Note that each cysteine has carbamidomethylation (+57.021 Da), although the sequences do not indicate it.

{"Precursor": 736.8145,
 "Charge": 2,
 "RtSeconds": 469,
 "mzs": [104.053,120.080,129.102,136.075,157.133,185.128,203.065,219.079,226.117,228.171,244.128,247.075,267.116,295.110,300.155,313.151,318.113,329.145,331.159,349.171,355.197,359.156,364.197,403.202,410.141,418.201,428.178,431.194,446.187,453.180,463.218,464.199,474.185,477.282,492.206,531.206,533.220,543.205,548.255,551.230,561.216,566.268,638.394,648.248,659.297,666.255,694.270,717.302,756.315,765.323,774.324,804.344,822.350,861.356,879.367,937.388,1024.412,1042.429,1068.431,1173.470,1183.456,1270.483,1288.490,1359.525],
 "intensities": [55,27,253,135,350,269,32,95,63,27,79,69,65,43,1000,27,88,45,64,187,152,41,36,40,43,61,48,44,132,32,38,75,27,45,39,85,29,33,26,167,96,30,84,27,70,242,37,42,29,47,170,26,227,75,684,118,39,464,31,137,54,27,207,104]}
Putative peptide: LADMYGGVDSDKDS (99%)
Modifications: none | Calculated mass: 1471.6137 Da | Share of listed intensity explained: 74% | Bond coverage: 11 of 13 | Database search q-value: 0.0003 | Precursor neutral mass: 1471.614 Da
Annotated peaks:
300.16 b3
879.37 y9
1042.43 y10
157.13 a2
185.13 b2
666.26 y6
822.35 y8
1288.49 y12
349.17 y3
551.23 y5
1173.47 y11
136.08 immonium Y
446.19 y4-H2O
1359.53 y13
219.08 int. DM-CO
318.11 int. ADM
244.13 int. DK
464.20 y4
861.36 y9-H2O
247.08 int. DM
267.12 int. MY-CO
331.16 y3-H2O
104.05 immonium M
765.32 y7
329.15 int. GGVD
431.19 b4
295.11 int. MY
359.16 int. DKD
403.20 a4
1024.41 y10-H2O
203.07 y2-H2O
533.22 y5-H2O
648.25 y6-H2O
1270.48 y12-H2O

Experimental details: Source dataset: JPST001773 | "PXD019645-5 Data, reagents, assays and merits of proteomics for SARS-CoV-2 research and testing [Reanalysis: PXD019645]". Enzymatic digestion was performed using trypsin. The mass spectrometer was Orbitrap Fusion Lumos.